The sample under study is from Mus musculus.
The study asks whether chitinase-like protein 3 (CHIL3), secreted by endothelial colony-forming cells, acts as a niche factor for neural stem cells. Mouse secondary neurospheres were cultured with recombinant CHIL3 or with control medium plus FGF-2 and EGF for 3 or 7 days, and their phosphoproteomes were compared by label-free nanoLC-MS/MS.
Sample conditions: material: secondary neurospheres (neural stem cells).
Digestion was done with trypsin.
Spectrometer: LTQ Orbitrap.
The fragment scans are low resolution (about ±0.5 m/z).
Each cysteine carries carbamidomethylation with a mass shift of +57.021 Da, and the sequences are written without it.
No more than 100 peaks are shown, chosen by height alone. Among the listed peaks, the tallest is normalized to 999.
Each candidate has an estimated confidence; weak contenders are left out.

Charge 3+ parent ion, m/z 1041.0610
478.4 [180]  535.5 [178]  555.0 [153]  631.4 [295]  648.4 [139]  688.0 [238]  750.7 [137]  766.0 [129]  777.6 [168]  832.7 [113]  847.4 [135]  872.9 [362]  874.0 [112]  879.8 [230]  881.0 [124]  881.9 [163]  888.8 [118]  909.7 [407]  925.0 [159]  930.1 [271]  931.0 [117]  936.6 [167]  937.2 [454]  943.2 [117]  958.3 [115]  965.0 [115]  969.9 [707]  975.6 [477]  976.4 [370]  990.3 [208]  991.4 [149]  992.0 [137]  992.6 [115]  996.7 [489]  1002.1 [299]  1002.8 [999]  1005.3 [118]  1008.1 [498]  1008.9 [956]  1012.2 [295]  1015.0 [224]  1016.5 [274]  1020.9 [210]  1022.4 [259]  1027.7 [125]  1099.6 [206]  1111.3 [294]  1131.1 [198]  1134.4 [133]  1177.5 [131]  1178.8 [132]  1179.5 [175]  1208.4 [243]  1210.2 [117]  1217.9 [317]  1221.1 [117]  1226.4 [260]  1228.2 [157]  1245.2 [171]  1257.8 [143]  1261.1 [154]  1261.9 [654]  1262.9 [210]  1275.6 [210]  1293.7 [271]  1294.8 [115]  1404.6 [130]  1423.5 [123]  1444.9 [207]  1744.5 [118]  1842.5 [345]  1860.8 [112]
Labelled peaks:
mz,ion
1008.9,precursor-H3PO4+++
1261.9,y11+
909.7,y16++
1217.9,y20++
631.4,y6-NH3+ or y11++
1226.4,y21-H3PO4++
1022.4,b7+
688.0,y12++
1262.9,y11+ M+1
1444.9,b23++
1099.6,b17-H2O++
478.4,y4+
535.5,y5+
1245.2,b20-H3PO4++
777.6,y7+
881.9,b14-H3PO4++
648.4,y6+
1134.4,y19++
766.0,y13++
1005.3,b7-NH3+
958.3,y17-H2O++
1860.8,b14+
Rank 1: EQEWDS[+79.9663]S[+79.9663]S[+79.9663]DGTERLPEEEEIGPFSK (0.75); else something unlisted (0.25)
Measured neutral mass: 3120.161 Da